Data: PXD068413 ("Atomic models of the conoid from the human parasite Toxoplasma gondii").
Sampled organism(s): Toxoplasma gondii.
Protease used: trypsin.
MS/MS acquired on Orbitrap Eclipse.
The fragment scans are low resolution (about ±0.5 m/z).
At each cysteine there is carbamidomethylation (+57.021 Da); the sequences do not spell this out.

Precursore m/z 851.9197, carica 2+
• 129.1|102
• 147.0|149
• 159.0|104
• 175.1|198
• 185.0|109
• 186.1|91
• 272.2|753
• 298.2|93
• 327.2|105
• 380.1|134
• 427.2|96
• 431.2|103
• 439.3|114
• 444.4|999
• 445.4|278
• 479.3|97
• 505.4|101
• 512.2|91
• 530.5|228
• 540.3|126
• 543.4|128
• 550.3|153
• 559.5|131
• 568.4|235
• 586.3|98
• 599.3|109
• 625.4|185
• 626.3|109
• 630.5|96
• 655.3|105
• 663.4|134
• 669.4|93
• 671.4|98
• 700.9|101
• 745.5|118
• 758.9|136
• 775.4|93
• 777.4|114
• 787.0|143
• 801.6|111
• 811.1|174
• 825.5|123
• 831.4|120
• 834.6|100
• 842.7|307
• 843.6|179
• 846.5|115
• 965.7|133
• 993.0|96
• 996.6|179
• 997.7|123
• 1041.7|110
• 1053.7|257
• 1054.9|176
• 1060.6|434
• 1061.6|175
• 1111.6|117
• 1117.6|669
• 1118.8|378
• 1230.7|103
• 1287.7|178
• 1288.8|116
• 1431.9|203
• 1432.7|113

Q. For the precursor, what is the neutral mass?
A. It is 1701.825 Da, since (m/z − 1.00728) × 2 gives that value.

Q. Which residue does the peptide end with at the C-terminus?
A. Lysine, K.

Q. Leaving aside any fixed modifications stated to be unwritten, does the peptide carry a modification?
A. Yes, as follows: oxidation on M12.

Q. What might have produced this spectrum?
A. GETGAGLGPADM(ox)SVPSLK, near certain, 99%

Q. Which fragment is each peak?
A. y4 444.4; y11 1117.6; y10 1060.6; y11 isotope 1118.8; precursor-H2O^2+ 842.7; y4 isotope 445.4; b7-H2O 568.4; b8-H2O 625.4; y13 1287.7; y10 isotope 1061.6; y1 147.0; y16^2+ 758.9; y11^2+ 559.5; y5 543.4; y13 isotope 1288.8; y7 777.4; b4-H2O 327.2; a2 159.0; y12 1230.7; y1-H2O 129.1; b7 586.3; y6 630.5